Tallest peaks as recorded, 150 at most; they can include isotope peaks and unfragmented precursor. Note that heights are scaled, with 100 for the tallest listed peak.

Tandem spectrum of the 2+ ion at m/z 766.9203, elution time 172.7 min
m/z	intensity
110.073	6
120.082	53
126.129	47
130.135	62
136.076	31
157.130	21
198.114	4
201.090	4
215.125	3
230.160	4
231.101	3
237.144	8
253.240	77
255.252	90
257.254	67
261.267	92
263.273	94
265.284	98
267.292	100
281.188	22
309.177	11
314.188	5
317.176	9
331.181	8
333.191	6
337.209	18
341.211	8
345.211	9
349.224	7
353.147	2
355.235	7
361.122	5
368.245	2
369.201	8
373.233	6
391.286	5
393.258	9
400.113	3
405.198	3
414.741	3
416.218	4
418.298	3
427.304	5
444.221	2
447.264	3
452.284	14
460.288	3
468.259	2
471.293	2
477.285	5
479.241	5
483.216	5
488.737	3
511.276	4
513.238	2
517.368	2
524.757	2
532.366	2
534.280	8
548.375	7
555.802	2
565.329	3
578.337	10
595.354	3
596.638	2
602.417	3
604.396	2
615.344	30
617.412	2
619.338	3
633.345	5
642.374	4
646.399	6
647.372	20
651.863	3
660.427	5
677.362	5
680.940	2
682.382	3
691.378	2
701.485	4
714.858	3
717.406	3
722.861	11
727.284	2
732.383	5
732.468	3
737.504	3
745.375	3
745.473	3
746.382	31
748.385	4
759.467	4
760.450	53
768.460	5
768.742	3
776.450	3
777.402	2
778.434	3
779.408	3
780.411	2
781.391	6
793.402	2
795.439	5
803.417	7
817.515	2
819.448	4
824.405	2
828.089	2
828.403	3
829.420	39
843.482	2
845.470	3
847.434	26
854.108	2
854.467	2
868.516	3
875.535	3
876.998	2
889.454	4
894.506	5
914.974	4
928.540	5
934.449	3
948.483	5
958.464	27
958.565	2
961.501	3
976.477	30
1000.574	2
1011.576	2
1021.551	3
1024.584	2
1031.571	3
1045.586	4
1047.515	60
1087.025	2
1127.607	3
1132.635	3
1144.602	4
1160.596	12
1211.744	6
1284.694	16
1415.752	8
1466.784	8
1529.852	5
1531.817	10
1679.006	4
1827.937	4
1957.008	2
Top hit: [TMTpro]-FYMTEAIQLI
Conf.: secure
Mods: a TMTpro tag on the N-terminus
Elemental formula: C66[13C]7H114N12[15N]2O19S
Calculated monoisotopic mass: 1531.8281 Da
Bonds covered: 7 of 9
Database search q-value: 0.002
Neutral mass: 1531.826 Da
Peptide ends: one end was not made by the enzyme
Order taken from the database: Q8-I10
Labelled peaks: 120.082 imm. F, 126.129 reporter ion, 130.135 reporter ion, 136.076 imm. Y, 355.235 y3-H2O, 452.284 b1, 615.344 b2, 746.382 b3, 829.420 b4-H2O, 847.434 b4, 948.483 a5, 958.464 b5-H2O, 976.477 b5, 1047.515 b6, 1160.596 b7

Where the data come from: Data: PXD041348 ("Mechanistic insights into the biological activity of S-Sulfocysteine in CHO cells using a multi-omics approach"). Sample origin: Cricetulus griseus. Experimental condition: run type: fraction series; strain: CHO-K1 GS; material: cells; extract: tryptic peptides, high pH reversed-phase fraction; fraction: fraction 3. The enzyme used for digestion was trypsin. Which instrument? timsTOF Pro.